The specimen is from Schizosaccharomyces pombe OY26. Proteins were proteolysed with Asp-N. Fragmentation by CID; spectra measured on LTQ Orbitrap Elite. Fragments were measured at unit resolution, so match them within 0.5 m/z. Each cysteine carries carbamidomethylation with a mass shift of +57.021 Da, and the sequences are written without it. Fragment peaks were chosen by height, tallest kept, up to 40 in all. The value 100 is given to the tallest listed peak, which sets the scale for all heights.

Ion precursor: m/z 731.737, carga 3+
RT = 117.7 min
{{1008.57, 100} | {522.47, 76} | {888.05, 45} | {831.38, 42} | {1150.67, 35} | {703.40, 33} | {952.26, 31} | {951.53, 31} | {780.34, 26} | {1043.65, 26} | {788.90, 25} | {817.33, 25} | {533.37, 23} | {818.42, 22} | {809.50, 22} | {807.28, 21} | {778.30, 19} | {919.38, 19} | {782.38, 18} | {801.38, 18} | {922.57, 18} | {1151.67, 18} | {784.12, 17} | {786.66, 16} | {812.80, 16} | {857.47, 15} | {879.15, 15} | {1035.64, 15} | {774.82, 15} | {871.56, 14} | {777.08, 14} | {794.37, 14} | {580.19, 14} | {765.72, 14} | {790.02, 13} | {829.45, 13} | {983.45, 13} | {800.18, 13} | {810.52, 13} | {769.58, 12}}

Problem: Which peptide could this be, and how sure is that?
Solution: {"DIKPQNLLLDPENGILKLC": "very strong, 99%"}

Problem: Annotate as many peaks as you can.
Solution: 533.37 y4, 703.40 y6, 1043.65 y9, 522.47 y9(2+), 809.50 b7, 922.57 b8, 1035.64 b9, 1150.67 b10, 831.38 b15(2+), 951.53 b17(2+), 1008.57 b18(2+), 810.52 b7 iso1, 1151.67 b10 iso1